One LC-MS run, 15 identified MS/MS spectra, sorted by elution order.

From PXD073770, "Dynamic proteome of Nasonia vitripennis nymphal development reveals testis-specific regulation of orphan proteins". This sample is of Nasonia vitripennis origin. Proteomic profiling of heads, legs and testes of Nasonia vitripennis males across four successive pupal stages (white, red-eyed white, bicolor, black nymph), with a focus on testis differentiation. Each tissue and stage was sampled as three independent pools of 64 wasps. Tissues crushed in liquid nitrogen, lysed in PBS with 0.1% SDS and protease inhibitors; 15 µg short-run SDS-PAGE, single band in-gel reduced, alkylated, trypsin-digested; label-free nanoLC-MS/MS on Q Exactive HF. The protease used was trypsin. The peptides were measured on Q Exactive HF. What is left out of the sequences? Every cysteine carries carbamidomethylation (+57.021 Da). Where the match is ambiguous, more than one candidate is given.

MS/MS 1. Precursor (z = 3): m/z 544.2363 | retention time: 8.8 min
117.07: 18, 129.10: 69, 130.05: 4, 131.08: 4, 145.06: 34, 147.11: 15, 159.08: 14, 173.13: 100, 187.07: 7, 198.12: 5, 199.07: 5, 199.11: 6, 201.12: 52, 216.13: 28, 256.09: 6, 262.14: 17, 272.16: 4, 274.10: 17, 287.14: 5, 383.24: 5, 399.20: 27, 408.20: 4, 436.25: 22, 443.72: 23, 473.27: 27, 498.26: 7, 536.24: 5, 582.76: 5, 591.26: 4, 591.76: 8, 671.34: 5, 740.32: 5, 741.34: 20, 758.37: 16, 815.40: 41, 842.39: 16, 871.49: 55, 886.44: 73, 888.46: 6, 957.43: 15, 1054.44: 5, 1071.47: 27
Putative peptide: SGESAQNDTNEVHDK [almost certain, 99%]
Monoisotopic mass: 1629.6867 Da | Measured neutral mass: 1629.687 Da | Order taken from the database: S1-G2, S4-Q6, N10-E11
Peak identities: 147.11 (y1) | 262.14 (y2) | 399.20 (y3) | 498.26 (y4) | 741.34 (y6) | 842.39 (y7) | 957.43 (y8) | 1071.47 (y9) | 536.24 (y9++) | 145.06 (b2) | 274.10 (b3) | 129.10 (y1-H2O) | 1054.44 (y9-NH3) | 591.26 (y10-H2O++) | 591.76 (y10-NH3++) | 256.09 (b3-H2O) | 117.07 (a2) | 287.14 (internal SAQ)
Likely interfering peptide: SLAGSSSNHVK/2 at m/z 543.78, with 201.12 (b2) | 272.16 (b3) | 383.24 (y3) | 671.34 (y6) | 815.40 (y8) | 886.44 (y9)

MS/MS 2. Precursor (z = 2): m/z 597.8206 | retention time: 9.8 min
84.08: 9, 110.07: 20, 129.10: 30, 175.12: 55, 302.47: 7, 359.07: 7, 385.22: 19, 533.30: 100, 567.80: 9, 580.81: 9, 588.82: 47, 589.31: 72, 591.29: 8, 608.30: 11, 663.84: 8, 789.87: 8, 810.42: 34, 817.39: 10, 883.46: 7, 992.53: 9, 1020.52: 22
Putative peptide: EVRPSSINHR [highly likely, 90%]
Monoisotopic mass: 1193.6265 Da | Measured neutral mass: 1193.627 Da | Order taken from the database: V2-R3, P4-N8
Peak identities: 175.12 (y1) | 810.42 (y7) | 533.30 (y9++) | 385.22 (b3) | 883.46 (b8) | 1020.52 (b9) | 992.53 (a9) | 588.82 (precursor-H2O++) | 589.31 (precursor-NH3++) | 110.07 (imm. H)

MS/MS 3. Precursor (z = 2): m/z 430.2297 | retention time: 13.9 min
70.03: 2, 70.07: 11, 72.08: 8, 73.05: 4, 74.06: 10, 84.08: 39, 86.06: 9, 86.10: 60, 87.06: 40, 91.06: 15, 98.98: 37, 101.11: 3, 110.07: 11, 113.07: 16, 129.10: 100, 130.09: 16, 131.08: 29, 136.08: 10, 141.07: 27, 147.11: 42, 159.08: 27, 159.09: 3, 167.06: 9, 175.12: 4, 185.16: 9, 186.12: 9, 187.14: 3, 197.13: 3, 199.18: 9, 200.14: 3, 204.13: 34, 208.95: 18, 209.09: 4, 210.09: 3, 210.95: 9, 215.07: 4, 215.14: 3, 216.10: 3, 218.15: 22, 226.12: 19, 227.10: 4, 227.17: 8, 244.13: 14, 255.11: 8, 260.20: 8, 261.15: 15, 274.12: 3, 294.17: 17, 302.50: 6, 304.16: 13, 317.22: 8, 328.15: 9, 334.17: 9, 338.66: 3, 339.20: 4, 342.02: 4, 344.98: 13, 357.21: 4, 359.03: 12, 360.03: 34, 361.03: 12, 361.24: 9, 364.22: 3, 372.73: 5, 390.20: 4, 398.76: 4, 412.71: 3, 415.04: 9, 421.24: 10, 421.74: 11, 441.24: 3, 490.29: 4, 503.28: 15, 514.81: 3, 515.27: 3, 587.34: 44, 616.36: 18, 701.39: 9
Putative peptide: GTNPETIK [almost certain, 99%]
Monoisotopic mass: 858.4447 Da | Measured neutral mass: 858.445 Da | Order taken from the database: G1-T2
Peak identities: 147.11 (y1) | 260.20 (y2) | 361.24 (y3) | 490.29 (y4) | 587.34 (y5) | 294.17 (y5++) | 701.39 (y6) | 159.08 (b2) | 129.10 (y1-H2O) | 130.09 (y1-NH3) | 141.07 (b2-H2O) | 255.11 (b3-H2O) | 131.08 (a2) | 328.15 (internal PET) | 70.07 (imm. P) | 74.06 (imm. T) | 84.08 (imm. K-NH3) | 86.10 (imm. L/I) | 87.06 (imm. N) | 101.11 (imm. K)

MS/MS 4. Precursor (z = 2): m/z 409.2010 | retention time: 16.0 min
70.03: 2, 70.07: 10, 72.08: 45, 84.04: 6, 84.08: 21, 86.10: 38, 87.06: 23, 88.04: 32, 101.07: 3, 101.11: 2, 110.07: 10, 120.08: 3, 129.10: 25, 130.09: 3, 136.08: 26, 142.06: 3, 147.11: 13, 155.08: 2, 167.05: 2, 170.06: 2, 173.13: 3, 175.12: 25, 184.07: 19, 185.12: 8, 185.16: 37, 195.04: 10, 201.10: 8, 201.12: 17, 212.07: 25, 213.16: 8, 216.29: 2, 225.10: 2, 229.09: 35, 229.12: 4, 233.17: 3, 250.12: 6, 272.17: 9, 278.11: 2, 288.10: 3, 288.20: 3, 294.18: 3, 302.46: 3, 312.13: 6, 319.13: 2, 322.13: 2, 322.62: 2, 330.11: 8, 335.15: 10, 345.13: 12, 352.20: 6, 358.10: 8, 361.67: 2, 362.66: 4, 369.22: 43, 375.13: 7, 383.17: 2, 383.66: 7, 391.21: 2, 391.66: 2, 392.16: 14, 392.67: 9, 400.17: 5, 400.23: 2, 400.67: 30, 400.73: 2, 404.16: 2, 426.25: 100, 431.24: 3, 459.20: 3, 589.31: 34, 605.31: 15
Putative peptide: NNYGPPR [almost certain, 99%]
Monoisotopic mass: 816.3879 Da | Measured neutral mass: 816.387 Da | Order taken from the database: none
Peak identities: 175.12 (y1) | 272.17 (y2) | 369.22 (y3) | 426.25 (y4) | 589.31 (y5) | 229.09 (b2) | 352.20 (y3-NH3) | 212.07 (b2-NH3) | 375.13 (b3-NH3) | 87.06 (a1) | 201.10 (a2) | 155.08 (internal GP) | 250.12 (internal NY-CO) | 278.11 (internal NY) | 70.07 (imm. P) | 136.08 (imm. Y)

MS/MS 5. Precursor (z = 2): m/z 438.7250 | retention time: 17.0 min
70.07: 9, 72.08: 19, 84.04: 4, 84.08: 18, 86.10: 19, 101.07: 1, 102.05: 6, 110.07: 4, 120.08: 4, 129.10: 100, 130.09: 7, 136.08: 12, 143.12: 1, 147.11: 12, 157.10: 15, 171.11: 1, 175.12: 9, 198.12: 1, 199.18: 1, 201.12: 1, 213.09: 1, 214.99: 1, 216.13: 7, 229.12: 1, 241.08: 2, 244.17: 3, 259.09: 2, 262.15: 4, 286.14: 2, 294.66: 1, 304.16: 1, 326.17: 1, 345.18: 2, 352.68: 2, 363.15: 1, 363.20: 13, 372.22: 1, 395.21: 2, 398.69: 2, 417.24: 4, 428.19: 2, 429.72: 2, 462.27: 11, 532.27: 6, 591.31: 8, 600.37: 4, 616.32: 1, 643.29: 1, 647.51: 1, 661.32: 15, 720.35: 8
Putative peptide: GVEEVTSR [almost certain, 99%]
Monoisotopic mass: 875.4349 Da | Measured neutral mass: 875.435 Da | Order taken from the database: G1-V2
Peak identities: 175.12 (y1) | 262.15 (y2) | 363.20 (y3) | 462.27 (y4) | 591.31 (y5) | 720.35 (y6) | 157.10 (b2) | 286.14 (b3) | 129.10 (a2) | 429.72 (precursor-H2O++) | 201.12 (internal VT) | 229.12 (internal VE) | 241.08 (internal EE-H2O) | 259.09 (internal EE) | 72.08 (imm. V) | 84.04 (imm. E-H2O) | 102.05 (imm. E)

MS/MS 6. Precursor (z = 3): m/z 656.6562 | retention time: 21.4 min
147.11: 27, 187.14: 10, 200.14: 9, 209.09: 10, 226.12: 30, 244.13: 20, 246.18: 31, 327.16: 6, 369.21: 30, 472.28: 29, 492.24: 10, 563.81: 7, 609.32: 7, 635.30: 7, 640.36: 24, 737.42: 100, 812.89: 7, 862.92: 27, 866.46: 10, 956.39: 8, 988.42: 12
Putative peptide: DKTDQDAEAKEPPAPEVK [highly likely, 90%]
Monoisotopic mass: 1966.9484 Da | Measured neutral mass: 1966.947 Da | Order taken from the database: D1-K2, T3-K10, P13-A14, P15-E16
Peak identities: 147.11 (y1) | 246.18 (y2) | 472.28 (y4) | 640.36 (y6) | 737.42 (y7) | 369.21 (y7++) | 866.46 (y8) | 862.92 (y16++) | 244.13 (b2) | 226.12 (b2-H2O) | 327.16 (b3-H2O) | 956.39 (b9-H2O) | 200.14 (internal AK) | 492.24 (internal PPAPE)

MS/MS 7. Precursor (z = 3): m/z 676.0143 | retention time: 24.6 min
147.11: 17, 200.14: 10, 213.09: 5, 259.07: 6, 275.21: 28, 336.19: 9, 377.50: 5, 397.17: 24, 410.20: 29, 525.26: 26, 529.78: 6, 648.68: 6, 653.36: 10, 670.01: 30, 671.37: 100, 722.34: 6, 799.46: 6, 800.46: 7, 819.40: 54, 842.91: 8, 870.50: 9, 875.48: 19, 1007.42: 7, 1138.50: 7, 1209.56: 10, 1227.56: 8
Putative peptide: EM[+15.9949]GGSHIEVSLAKPPSDKK [highly likely, 90%]
Monoisotopic mass: 2025.0201 Da | Measured neutral mass: 2025.021 Da | Order taken from the database: E1-M2, G3-L11, P14-D17
Peak identities: 147.11 (y1) | 275.21 (y2) | 671.37 (y6) | 336.19 (y6++) | 799.46 (y7) | 870.50 (y8) | 875.48 (y17++) | 1227.56 (b12) | 653.36 (y6-H2O) | 213.09 (b2-CH4SO) | 259.07 (b2-H2O) | 1209.56 (b12-H2O) | 670.01 (precursor-H2O+++) | 200.14 (internal AK) | 397.17 (internal PPSD) | 525.26 (internal PPSDK)

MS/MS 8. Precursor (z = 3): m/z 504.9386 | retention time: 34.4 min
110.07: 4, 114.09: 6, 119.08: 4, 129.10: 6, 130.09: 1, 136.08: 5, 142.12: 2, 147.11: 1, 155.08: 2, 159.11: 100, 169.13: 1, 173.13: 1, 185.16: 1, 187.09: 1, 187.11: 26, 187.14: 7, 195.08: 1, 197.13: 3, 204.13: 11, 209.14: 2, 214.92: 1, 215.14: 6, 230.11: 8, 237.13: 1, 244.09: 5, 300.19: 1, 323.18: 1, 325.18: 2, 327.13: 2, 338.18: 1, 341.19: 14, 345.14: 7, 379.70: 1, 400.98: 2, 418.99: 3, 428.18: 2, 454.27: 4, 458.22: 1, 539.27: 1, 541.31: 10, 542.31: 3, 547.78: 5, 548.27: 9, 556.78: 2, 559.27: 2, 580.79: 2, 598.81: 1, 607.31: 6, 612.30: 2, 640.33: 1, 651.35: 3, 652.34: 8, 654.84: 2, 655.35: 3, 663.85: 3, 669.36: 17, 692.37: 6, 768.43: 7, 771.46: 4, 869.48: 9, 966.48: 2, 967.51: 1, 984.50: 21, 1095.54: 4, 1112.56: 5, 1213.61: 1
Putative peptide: SVLTQDTVQSIHGK [almost certain, 99%]
Monoisotopic mass: 1511.7944 Da | Measured neutral mass: 1511.794 Da | Order taken from the database: S1-V2
Peak identities: 147.11 (y1) | 204.13 (y2) | 341.19 (y3) | 454.27 (y4) | 541.31 (y5) | 669.36 (y6) | 768.43 (y7) | 869.48 (y8) | 984.50 (y9) | 1112.56 (y10) | 556.78 (y10++) | 1213.61 (y11) | 607.31 (y11++) | 663.85 (y12++) | 187.11 (b2) | 300.19 (b3) | 655.35 (b12++) | 129.10 (y1-H2O) | 130.09 (y1-NH3) | 323.18 (y3-H2O) | 651.35 (y6-H2O) | 652.34 (y6-NH3) | 966.48 (y9-H2O) | 1095.54 (y10-NH3) | 547.78 (y10-H2O++) | 548.27 (y10-NH3++) | 654.84 (y12-H2O++) | 159.11 (a2) | 187.14 (internal LT-CO) | 197.13 (internal LT-H2O) | 215.14 (internal LT) | 230.11 (internal TQ) | 244.09 (internal QD) | 327.13 (internal TQD-H2O) | 338.18 (internal SIH) | 345.14 (internal TQD) | 458.22 (internal LTQD) | 110.07 (imm. H)

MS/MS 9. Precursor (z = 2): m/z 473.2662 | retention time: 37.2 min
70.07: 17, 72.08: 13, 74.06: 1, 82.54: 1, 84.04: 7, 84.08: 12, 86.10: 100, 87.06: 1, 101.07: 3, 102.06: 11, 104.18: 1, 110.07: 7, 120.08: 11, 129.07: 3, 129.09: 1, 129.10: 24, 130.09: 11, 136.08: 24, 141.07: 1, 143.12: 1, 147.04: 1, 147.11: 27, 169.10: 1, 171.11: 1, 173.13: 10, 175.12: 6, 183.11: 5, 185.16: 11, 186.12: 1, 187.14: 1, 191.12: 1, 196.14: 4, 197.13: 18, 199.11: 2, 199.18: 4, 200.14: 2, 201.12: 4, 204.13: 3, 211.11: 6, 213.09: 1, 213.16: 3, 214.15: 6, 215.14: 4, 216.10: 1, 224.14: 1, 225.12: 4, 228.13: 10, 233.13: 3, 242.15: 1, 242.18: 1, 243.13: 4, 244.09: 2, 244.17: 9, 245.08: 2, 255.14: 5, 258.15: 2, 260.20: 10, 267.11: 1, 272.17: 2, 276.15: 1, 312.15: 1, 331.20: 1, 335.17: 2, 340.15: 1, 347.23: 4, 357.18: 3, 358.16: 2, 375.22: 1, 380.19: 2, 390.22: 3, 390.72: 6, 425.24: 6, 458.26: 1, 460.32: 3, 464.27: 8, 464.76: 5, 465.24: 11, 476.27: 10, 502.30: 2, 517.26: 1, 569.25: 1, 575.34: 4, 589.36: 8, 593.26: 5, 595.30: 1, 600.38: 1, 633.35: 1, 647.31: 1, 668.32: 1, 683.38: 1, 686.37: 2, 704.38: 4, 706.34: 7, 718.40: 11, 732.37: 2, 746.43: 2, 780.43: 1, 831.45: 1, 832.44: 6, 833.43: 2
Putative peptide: LNEIESLK [almost certain, 99%]
Monoisotopic mass: 944.5179 Da | Measured neutral mass: 944.518 Da | Order taken from the database: none
Peak identities: 147.11 (y1) | 260.20 (y2) | 347.23 (y3) | 476.27 (y4) | 589.36 (y5) | 718.40 (y6) | 832.44 (y7) | 228.13 (b2) | 357.18 (b3) | 129.10 (y1-H2O) | 130.09 (y1-NH3) | 242.18 (y2-H2O) | 458.26 (y4-H2O) | 211.11 (b2-NH3) | 340.15 (b3-NH3) | 668.32 (b6-H2O) | 200.14 (a2) | 84.04 (imm. E-H2O) | 84.08 (imm. K-NH3) | 86.10 (imm. L/I) | 87.06 (imm. N) | 102.06 (imm. E)

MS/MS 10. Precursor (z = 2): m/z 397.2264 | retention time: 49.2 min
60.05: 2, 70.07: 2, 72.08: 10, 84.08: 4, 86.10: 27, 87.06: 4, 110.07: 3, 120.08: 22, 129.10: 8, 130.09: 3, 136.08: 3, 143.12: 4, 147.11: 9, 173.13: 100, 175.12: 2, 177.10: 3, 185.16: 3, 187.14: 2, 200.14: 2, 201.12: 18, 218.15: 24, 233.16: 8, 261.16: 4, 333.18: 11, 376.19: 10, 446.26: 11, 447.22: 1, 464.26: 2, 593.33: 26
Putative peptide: SLFLDAK [almost certain, 99%]
Monoisotopic mass: 792.4382 Da | Measured neutral mass: 792.438 Da | Order taken from the database: S1-L2
Peak identities: 147.11 (y1) | 218.15 (y2) | 333.18 (y3) | 446.26 (y4) | 593.33 (y5) | 201.12 (b2) | 129.10 (y1-H2O) | 130.09 (y1-NH3) | 200.14 (y2-H2O) | 60.05 (a1) | 173.13 (a2) | 233.16 (internal LF-CO) | 261.16 (internal LF) | 376.19 (internal FLD) | 84.08 (imm. K-NH3) | 86.10 (imm. L/I) | 120.08 (imm. F)

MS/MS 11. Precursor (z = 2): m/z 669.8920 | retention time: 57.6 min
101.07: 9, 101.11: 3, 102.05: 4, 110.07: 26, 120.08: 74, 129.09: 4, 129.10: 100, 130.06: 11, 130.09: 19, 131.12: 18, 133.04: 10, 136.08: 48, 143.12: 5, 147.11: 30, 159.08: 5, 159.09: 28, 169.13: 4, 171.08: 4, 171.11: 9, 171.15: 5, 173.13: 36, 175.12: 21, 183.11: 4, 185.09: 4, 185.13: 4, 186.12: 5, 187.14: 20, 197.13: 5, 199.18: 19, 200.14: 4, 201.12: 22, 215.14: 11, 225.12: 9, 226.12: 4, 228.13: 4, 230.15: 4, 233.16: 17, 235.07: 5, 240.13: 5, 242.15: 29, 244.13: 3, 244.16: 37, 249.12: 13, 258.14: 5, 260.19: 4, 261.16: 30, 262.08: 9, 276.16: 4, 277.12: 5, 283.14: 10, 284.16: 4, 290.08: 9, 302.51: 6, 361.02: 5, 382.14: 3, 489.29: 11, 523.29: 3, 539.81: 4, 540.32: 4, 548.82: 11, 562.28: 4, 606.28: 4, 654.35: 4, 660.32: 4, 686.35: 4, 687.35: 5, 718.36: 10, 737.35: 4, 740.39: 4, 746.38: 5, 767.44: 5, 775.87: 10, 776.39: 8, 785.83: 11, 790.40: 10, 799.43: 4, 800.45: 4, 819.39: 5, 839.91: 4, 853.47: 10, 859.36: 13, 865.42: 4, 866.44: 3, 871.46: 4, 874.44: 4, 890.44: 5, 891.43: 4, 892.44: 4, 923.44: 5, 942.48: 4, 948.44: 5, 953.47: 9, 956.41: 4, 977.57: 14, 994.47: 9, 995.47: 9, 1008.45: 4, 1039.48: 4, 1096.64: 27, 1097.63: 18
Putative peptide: IFTPLLHQIEK [almost certain, 98%]
Monoisotopic mass: 1337.7707 Da | Measured neutral mass: 1337.769 Da | Order taken from the database: I1-F2, P4-L5, H7-I9
Peak identities: 147.11 (y1) | 276.16 (y2) | 654.35 (y5) | 767.44 (y6) | 977.57 (y8) | 489.29 (y8++) | 539.81 (y9++) | 261.16 (b2) | 129.10 (y1-H2O) | 130.09 (y1-NH3) | 258.14 (y2-H2O) | 233.16 (a2) | 101.07 (imm. Q) | 101.11 (imm. K) | 102.05 (imm. E) | 110.07 (imm. H) | 120.08 (imm. F) | 540.32 (y9++ isotope)

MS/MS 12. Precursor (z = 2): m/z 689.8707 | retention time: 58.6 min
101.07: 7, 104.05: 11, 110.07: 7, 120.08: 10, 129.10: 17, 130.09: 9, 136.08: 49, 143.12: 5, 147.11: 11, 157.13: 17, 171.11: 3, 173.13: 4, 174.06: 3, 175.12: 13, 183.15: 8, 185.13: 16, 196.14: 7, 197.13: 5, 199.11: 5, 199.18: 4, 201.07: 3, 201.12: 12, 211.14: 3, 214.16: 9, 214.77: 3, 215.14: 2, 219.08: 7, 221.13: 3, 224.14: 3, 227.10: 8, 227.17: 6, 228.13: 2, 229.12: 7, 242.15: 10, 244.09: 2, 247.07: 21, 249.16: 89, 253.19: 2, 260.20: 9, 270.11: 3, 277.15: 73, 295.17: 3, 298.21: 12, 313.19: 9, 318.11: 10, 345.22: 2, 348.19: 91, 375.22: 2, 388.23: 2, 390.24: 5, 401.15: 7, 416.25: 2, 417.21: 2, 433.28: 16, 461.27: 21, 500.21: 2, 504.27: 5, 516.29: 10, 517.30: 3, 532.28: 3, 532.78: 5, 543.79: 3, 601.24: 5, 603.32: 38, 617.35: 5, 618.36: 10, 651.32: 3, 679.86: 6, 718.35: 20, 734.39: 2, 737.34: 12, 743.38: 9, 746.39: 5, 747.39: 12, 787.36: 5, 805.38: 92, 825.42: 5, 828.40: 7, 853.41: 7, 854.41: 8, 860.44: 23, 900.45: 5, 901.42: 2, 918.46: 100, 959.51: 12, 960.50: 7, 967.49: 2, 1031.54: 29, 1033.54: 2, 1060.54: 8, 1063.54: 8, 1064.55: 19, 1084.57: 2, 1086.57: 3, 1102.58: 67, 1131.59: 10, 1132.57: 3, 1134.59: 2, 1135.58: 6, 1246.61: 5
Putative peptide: YIAILSDSGANVR [almost certain, 99%]
Monoisotopic mass: 1377.7252 Da | Measured neutral mass: 1377.727 Da | Order taken from the database: Y1-I2, G9-A10, N11-V12
Peak identities: 175.12 (y1) | 388.23 (y3) | 516.29 (y5) | 603.32 (y6) | 718.35 (y7) | 805.38 (y8) | 918.46 (y9) | 1031.54 (y10) | 1102.58 (y11) | 277.15 (b2) | 348.19 (b3) | 461.27 (b4) | 787.36 (y8-H2O) | 900.45 (y9-H2O) | 1084.57 (y11-H2O) | 249.16 (a2) | 433.28 (a4) | 157.13 (internal IA-CO) | 173.13 (internal LS-CO) | 185.13 (internal IA) | 199.18 (internal IL-CO) | 201.12 (internal LS) | 227.17 (internal IL) | 298.21 (internal IAI) | 136.08 (imm. Y)

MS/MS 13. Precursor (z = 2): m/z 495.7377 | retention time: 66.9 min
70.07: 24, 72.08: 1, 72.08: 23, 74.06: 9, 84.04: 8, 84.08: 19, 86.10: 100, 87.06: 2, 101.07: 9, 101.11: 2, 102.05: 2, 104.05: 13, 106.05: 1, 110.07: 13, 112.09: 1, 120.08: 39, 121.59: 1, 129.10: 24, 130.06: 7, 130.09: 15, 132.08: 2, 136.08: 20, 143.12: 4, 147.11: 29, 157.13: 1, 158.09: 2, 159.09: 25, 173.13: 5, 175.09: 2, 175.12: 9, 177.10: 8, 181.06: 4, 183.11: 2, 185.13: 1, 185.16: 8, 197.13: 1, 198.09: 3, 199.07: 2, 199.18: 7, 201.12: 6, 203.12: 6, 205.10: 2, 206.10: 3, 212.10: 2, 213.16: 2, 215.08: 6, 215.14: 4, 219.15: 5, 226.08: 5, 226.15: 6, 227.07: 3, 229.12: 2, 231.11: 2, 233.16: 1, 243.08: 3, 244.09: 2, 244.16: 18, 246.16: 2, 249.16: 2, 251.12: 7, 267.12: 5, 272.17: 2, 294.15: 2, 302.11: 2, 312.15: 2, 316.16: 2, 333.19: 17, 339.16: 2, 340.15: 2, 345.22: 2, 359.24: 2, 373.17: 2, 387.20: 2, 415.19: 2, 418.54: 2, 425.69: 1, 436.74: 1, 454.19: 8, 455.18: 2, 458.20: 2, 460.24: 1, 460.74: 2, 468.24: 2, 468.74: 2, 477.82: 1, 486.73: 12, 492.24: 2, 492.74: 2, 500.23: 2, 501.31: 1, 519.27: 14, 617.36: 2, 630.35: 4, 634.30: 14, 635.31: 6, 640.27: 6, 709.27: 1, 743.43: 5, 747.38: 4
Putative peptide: QDLDWWK [almost certain, 99%]
Monoisotopic mass: 989.4607 Da | Measured neutral mass: 989.461 Da | Order taken from the database: Q1-D2
Peak identities: 147.11 (y1) | 333.19 (y2) | 519.27 (y3) | 634.30 (y4) | 747.38 (y5) | 244.09 (b2) | 129.10 (y1-H2O) | 130.09 (y1-NH3) | 316.16 (y2-NH3) | 226.08 (b2-H2O) | 227.07 (b2-NH3) | 339.16 (b3-H2O) | 340.15 (b3-NH3) | 454.19 (b4-H2O) | 640.27 (b5-H2O) | 101.07 (a1) | 486.73 (precursor-H2O++) | 415.19 (internal LDW) | 84.04 (imm. Q-NH3) | 84.08 (imm. K-NH3) | 86.10 (imm. L/I) | 101.11 (imm. K) | 159.09 (imm. W)

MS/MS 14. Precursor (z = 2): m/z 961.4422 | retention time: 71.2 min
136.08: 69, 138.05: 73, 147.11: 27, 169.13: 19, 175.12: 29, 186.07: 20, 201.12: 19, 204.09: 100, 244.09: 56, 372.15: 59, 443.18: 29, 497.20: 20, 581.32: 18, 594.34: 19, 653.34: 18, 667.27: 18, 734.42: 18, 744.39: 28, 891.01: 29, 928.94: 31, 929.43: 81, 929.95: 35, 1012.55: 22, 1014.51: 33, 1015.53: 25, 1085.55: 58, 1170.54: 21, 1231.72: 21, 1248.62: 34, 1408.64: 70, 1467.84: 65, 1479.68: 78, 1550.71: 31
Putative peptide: NEQAACYAAQAYGYLTK [almost certain, 99%]
Monoisotopic mass: 1920.8676 Da | Measured neutral mass: 1920.870 Da | Order taken from the database: N1-E2, A9-A11, G13-T16
Peak identities: 147.11 (y1) | 581.32 (y5) | 744.39 (y6) | 1014.51 (y9) | 1085.55 (y10) | 1248.62 (y11) | 1408.64 (y12) | 1479.68 (y13) | 1550.71 (y14) | 244.09 (b2) | 372.15 (b3) | 443.18 (b4) | 497.20 (b5-NH3) | 136.08 (imm. Y)

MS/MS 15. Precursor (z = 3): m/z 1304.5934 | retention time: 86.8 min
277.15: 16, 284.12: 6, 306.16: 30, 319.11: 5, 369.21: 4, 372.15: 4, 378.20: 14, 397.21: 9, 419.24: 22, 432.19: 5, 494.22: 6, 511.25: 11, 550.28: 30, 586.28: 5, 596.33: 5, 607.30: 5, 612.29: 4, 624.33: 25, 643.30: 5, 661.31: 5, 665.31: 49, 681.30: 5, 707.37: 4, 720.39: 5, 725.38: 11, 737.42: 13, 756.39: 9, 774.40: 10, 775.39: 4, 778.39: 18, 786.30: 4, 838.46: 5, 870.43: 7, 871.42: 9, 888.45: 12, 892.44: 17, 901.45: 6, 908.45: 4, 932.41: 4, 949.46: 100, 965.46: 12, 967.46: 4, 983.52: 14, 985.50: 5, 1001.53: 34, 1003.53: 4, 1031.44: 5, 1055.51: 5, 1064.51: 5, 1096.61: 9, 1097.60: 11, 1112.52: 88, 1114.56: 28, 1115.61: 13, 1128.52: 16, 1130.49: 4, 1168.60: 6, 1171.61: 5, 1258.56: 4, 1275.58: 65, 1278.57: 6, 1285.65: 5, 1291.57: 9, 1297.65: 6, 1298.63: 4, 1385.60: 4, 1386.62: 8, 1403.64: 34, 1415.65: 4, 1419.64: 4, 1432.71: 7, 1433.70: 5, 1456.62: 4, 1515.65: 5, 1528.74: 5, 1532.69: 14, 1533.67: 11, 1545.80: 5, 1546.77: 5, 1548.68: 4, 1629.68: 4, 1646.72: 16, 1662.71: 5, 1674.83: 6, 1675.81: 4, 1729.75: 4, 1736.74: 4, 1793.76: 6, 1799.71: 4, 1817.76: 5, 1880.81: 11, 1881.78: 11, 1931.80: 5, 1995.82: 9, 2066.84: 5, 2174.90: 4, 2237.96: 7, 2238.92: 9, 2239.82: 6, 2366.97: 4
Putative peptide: IYTPEGLNILGNM[+15.9949]IEGNADSM[+15.9949]NEQYYGNIDMLMR [almost certain, 99%]
Monoisotopic mass: 3910.7522 Da | Measured neutral mass: 3910.758 Da | Order taken from the database: I1-Y2, P4-G6, L10-M13, G16-N17, M33-R34
Peak identities: 306.16 (y2) | 419.24 (y3) | 550.28 (y4) | 665.31 (y5) | 778.39 (y6) | 892.44 (y7) | 949.46 (y8) | 1112.52 (y9) | 1275.58 (y10) | 1403.64 (y11) | 1532.69 (y12) | 1646.72 (y13) | 1793.76 (y14) | 1880.81 (y15) | 1995.82 (y16) | 2066.84 (y17) | 2366.97 (y20) | 277.15 (b2) | 378.20 (b3) | 661.31 (b6) | 774.40 (b7) | 888.45 (b8) | 1001.53 (b9) | 1432.71 (b13) | 1545.80 (b14) | 1674.83 (b15) | 1258.56 (y10-NH3) | 1386.62 (y11-NH3) | 1515.65 (y12-NH3) | 586.28 (b5-H2O) | 643.30 (b6-H2O) | 756.39 (b7-H2O) | 870.43 (b8-H2O) | 871.42 (b8-NH3) | 983.52 (b9-H2O) | 1096.61 (b10-H2O) | 284.12 (internal PEG) | 319.11 (internal GNM[+15.9949]) | 372.15 (internal NEQ) | 397.21 (internal PEGL) | 432.19 (internal LGNM[+15.9949]) | 511.25 (internal PEGLN) | 624.33 (internal PEGLNI)